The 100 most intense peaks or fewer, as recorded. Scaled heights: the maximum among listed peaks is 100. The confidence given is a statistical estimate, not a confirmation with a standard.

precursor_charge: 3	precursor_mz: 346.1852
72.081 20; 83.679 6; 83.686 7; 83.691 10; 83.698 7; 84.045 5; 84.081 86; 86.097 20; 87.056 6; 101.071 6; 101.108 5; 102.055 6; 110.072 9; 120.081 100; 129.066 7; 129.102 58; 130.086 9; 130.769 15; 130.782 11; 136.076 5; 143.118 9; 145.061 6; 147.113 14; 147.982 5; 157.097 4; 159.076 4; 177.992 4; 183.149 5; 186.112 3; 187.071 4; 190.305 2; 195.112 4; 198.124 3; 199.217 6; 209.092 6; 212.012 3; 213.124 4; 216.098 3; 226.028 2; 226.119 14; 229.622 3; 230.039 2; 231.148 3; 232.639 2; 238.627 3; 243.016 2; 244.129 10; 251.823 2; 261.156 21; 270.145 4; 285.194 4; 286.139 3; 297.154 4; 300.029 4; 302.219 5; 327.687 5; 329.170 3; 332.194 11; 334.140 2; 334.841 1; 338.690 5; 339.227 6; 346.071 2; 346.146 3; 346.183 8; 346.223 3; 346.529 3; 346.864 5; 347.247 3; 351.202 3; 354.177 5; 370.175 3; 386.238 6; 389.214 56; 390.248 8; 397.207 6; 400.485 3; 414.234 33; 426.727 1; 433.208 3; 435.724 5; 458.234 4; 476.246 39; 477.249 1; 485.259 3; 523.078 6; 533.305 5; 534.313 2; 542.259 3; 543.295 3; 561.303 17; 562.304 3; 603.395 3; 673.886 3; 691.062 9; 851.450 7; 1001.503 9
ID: KVGEFSGANK
Probability: 99%
PTMs: none
Formula: C45H73N13O15
Precursor error: -1.1 ppm
Intensity explained: 67%
Species: Homo sapiens
Observed mass: 1035.534 Da
Order not shown by the fragments: K1-G3
What each peak is: 147.113 [y1], 261.156 [y2], 332.194 [y3], 389.214 [y4], 195.112 [y4^2], 476.246 [y5], 238.627 [y5^2], 285.194 [b3], 414.234 [b4], 561.303 [b5], 129.102 [y1-H2O], 130.086 [y1-NH3], 244.129 [y2-NH3], 458.234 [y5-H2O], 229.622 [y5-H2O^2], 397.207 [b4-NH3], 543.295 [b5-H2O], 101.108 [a1], 386.238 [a4], 533.305 [a5], 346.183 [prec^3], 101.071 [int. GA-CO], 129.066 [int. GA], 145.061 [int. SG], 157.097 [int. VG], 159.076 [int. GE-CO], 187.071 [int. GE], 216.098 [int. SGA], 286.139 [int. VGE], 334.140 [int. GEF], 433.208 [int. VGEF], 72.081 [imm(V)], 84.045 [imm(E-H2O)], 84.081 [imm(K-NH3)], 87.056 [imm(N)], 102.055 [imm(E)], 120.081 [imm(F)], 477.249 [y5 iso1], 562.304 [b5 iso1]

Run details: Organism(s): Homo sapiens. Protease digestion: not performed. Mass spectrometer: orbitrap.